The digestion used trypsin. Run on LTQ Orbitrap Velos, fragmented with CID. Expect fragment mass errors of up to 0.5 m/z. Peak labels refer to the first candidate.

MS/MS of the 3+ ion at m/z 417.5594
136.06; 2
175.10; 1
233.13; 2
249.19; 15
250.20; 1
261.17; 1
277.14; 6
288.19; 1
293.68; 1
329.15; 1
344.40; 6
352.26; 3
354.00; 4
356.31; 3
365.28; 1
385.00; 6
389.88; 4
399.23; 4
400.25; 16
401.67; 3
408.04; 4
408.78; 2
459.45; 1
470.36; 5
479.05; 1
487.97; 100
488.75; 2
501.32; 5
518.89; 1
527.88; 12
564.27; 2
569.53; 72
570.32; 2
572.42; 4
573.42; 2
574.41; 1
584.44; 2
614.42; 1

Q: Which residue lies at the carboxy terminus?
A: Lysine (K)

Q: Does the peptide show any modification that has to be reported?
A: No, none to report.

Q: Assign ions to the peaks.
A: y6++ = 344.40 | y7++ +D = 401.67 | y9++ +GD = 487.97 | y10++ +Y = 569.53 | b2 +IY = 277.14 | b5 +GDD = 564.27 | a2 = 249.19 | Y immonium = 136.06

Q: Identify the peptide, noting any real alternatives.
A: IYGDDLGKIEK
How sure: 99%